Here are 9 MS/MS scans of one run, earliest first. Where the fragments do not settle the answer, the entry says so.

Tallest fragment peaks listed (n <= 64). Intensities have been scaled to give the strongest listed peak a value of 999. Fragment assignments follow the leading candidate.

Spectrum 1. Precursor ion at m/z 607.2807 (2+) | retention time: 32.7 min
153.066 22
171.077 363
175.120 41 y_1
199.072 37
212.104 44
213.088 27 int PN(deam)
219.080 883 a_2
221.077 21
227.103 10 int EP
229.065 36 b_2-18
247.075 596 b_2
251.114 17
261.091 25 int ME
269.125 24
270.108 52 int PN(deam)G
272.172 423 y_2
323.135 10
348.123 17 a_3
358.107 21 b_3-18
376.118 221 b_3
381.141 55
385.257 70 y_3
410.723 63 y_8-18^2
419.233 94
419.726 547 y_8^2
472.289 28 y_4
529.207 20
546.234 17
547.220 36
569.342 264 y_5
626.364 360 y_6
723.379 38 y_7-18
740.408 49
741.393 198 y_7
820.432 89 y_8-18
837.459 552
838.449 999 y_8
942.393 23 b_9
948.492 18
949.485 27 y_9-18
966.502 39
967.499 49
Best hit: DMEPN(deam)GPSLPR
Confidence: 0.99
Modified residues: deamidation on N5 | Elemental formula: C50H80N14O19S | Theoretical neutral mass: 1212.5445 Da | Precursor neutral mass: 1212.547 Da

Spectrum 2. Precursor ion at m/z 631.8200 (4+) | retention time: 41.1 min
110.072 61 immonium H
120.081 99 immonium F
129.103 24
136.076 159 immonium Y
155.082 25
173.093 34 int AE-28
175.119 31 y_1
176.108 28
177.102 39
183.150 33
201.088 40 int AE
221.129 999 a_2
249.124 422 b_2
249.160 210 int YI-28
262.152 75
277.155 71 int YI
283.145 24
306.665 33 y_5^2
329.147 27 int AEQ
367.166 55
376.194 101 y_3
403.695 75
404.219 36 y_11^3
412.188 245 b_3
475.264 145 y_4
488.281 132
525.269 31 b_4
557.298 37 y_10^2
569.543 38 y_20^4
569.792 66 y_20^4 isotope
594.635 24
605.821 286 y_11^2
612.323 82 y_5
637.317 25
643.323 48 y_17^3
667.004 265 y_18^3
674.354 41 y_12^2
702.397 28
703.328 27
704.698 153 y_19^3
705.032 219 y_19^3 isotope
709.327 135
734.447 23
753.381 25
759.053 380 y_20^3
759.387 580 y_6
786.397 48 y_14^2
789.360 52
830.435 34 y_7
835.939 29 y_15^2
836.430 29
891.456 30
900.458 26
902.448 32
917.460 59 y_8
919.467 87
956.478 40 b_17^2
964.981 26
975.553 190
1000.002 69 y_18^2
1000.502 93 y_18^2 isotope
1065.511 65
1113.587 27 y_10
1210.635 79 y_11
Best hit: TFYIAEQVSHHPPVSAFHVSNR via the M+1 peak
Confidence: 0.90
Modified residues: none | Elemental formula: C115H167N33O32 | Theoretical neutral mass: 2522.2455 Da | Precursor neutral mass: 2523.251 Da (M+1 peak)

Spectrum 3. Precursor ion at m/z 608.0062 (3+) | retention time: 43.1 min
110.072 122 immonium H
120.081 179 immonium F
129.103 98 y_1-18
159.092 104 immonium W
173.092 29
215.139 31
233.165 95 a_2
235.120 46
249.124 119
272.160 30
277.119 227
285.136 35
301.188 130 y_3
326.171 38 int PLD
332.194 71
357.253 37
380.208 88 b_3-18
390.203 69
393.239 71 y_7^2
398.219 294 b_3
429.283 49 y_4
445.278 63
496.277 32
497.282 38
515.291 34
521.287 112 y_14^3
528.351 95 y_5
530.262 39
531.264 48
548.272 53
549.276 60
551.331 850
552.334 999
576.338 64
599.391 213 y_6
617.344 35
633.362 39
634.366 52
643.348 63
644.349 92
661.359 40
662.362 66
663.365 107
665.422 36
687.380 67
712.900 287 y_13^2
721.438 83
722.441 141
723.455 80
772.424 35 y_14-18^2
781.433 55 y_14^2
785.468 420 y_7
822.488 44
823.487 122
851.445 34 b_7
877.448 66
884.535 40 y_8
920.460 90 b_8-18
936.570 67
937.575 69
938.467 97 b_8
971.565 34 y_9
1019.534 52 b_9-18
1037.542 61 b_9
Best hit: LFHPLDQSVWAVKGPK
Confidence: 0.99
Modified residues: none | Elemental formula: C87H132N22O21 | Theoretical neutral mass: 1820.9937 Da | Precursor neutral mass: 1820.997 Da

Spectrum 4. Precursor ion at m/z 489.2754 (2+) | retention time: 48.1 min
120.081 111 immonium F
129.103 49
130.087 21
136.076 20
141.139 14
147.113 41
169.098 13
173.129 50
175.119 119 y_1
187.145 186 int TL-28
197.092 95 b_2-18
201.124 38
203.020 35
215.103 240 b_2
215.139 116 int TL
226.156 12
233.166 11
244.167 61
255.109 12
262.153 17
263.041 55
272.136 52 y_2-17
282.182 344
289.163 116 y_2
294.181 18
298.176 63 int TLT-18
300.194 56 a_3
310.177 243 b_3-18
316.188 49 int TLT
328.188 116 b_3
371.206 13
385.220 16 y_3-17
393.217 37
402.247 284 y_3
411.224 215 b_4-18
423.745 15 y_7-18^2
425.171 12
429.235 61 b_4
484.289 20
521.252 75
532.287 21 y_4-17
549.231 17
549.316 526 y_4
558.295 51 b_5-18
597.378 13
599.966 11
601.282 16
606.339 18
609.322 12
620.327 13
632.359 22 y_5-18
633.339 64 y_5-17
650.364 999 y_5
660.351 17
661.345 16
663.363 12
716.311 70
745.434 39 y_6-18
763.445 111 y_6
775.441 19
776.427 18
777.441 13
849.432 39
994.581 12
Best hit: (ac)-ATLTFLNR
Confidence: 0.99
Modified residues: acetylation on the N-terminus | Elemental formula: C44H72N12O13 | Theoretical neutral mass: 976.5342 Da | Precursor neutral mass: 976.536 Da

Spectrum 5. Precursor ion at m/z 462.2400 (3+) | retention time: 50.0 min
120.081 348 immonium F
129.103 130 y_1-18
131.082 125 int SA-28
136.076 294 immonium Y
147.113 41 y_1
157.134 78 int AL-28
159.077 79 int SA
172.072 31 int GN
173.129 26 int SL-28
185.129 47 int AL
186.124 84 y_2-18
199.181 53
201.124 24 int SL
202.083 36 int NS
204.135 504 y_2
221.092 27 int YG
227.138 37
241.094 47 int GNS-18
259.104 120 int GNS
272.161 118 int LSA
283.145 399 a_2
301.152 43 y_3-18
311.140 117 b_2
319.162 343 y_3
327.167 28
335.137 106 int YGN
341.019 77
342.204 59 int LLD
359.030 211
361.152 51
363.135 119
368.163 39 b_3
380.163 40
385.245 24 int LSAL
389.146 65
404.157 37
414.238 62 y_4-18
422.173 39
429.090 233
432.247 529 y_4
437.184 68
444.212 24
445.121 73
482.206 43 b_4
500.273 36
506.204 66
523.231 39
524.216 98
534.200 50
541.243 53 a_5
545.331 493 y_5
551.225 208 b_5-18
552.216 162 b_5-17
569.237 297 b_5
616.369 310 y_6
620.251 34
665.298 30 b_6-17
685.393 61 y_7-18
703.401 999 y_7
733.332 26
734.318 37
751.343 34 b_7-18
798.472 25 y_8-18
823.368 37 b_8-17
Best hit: FYGNSLSALLDGK
Confidence: 0.90
Modified residues: none | Elemental formula: C63H97N15O20 | Theoretical neutral mass: 1383.7034 Da | Precursor neutral mass: 1383.698 Da

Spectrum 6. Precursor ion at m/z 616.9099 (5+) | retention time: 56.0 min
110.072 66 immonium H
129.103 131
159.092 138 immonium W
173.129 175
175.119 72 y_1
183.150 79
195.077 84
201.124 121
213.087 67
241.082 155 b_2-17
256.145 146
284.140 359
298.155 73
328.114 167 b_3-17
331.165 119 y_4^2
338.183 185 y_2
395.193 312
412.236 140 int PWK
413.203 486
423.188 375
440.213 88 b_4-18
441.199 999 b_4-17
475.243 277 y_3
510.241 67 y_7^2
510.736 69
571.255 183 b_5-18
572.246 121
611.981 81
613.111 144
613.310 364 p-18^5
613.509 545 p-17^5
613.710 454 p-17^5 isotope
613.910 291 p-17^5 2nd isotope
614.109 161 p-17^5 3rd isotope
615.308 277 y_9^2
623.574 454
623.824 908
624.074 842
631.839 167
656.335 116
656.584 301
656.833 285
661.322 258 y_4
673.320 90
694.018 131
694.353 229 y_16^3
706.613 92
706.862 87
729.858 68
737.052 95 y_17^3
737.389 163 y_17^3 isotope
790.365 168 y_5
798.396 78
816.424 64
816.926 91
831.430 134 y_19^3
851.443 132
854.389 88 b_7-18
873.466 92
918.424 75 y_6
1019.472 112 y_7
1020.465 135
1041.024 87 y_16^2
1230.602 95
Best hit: QESLMPWKPQ(deam)LFHLDPITQEWHYR
Confidence: 0.35
Runners-up: QESLMPWKPQLFHLDPITQ(deam)EWHYR (0.35); QESLMPWKPQLFHLDPITQEWHYR via the M+1 peak (0.20)
Precursor neutral mass: 3079.513 Da

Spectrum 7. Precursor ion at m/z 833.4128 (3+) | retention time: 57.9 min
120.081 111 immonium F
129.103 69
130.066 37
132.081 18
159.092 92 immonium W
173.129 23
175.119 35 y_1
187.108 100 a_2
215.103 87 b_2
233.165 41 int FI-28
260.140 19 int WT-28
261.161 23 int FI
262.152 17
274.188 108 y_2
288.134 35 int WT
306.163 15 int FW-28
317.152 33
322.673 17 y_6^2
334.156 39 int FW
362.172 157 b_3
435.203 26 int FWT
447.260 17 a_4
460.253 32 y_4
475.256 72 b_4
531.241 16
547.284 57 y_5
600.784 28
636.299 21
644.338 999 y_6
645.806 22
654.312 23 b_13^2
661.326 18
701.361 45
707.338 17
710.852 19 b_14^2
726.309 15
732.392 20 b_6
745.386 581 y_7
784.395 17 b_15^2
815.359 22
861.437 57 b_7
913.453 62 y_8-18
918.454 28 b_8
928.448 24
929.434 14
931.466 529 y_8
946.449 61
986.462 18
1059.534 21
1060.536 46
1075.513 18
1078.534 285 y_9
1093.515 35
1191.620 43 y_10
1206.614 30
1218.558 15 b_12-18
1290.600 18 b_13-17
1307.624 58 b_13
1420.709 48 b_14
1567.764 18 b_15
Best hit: DVFIKEEGSGSSALFWTPSGEVR
Confidence: 0.99
Modified residues: none | Elemental formula: C112H168N28O37 | Theoretical neutral mass: 2497.2125 Da | Precursor neutral mass: 2497.217 Da

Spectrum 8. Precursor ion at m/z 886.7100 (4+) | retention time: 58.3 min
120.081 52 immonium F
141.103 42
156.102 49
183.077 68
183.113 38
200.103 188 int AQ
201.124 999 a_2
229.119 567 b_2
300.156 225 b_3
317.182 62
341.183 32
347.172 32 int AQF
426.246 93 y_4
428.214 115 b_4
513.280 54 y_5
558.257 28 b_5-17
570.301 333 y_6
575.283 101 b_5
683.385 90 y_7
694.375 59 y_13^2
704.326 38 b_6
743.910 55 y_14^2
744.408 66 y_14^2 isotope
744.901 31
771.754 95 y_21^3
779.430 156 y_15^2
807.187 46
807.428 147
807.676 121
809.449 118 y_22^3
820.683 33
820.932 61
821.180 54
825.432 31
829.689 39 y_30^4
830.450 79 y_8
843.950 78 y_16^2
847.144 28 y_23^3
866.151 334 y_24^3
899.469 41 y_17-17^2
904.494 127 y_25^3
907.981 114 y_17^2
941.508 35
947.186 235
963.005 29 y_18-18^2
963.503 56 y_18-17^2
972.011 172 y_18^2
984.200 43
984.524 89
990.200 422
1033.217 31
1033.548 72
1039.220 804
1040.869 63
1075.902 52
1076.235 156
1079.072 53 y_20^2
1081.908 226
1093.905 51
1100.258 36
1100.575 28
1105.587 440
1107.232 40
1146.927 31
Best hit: DIAQFEQ(deam)DGILRTLQQEAVARQTTFLGSPGPR
Confidence: 0.60
Runners-up: DIAQFEQDGILRTLQQEAVARQTTFLGSPGPR via the M+1 peak (0.35)
Precursor neutral mass: 3542.811 Da

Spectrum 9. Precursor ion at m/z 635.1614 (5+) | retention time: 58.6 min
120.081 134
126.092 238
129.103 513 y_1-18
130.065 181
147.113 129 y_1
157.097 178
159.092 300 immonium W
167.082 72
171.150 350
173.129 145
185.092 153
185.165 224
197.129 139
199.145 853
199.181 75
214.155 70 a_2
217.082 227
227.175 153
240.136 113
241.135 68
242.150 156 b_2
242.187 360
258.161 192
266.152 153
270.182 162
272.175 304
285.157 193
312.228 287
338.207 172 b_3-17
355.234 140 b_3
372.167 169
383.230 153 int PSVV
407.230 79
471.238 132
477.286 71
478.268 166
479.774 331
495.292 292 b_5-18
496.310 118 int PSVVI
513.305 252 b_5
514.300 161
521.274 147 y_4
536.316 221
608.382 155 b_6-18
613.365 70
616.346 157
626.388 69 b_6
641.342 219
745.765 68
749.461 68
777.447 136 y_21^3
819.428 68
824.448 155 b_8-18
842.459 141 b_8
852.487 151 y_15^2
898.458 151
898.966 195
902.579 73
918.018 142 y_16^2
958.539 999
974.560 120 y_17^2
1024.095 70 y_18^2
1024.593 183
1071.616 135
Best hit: QLLSALTDPSVVIMADSLKIRGTLKSWTK
Confidence: 0.90
Modified residues: none | Elemental formula: C142H243N37O42S | Theoretical neutral mass: 3170.7737 Da | Precursor neutral mass: 3170.771 Da
Probably co-isolated: VVLPTFVLEPR (2+), giving 199.145 b_2, 312.228 b_3, 514.300 y_4, 613.365 y_5, 958.539 y_8, 1071.616 y_9

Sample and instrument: Biological source: Homo sapiens. Digestion was done with trypsin. The method of fragmentation was HCD.